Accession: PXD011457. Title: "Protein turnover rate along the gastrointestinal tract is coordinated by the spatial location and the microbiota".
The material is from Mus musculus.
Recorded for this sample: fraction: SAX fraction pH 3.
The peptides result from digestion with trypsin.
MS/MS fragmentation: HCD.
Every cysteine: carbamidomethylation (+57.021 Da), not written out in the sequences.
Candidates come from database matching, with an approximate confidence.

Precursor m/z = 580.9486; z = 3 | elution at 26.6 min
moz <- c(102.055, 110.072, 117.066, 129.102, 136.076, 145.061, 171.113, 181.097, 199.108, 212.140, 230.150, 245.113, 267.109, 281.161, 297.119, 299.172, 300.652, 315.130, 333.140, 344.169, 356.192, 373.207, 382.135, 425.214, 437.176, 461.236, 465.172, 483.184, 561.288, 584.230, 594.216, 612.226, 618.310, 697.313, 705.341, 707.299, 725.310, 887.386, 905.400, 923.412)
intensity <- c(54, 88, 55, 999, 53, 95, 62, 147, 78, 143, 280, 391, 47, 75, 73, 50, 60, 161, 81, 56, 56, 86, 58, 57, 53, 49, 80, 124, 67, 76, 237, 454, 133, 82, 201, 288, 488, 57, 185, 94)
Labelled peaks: 245.113 y2 +PE | 373.207 y3 +K | 561.288 y5 +ST | 618.310 y6 +G | 705.341 y7 +S | 483.184 b4 | 612.226 b5 +E | 725.310 b6 +I | 923.412 b8 +PT | 300.652 y6-H2O(2+) | 344.169 y7-H2O(2+) | 465.172 b4-H2O | 594.216 b5-H2O | 707.299 b6-H2O | 905.400 b8-H2O | 102.055 a1 | 584.230 a5 | 697.313 a6 | 117.066 internal-SG-CO | 145.061 internal-SG | 171.113 internal-PT-CO | 181.097 internal-PT-H2O | 199.108 internal-PT | 212.140 internal-TK-H2O | 230.150 internal-TK | 267.109 internal-HE | 333.140 internal-SGST | 382.135 internal-DHE | 110.072 imm. H
Possible identities: {"ETDHEIPTISGSTKPE": "99%"}
Monoisotopic mass: 1739.8214 Da; Precursor mass error: +1.5 ppm; Share of listed intensity explained: 72%; Backbone bonds with an ion: 9 of 15; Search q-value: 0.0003; Taxon: Mus musculus; Precursor neutral mass: 1739.824 Da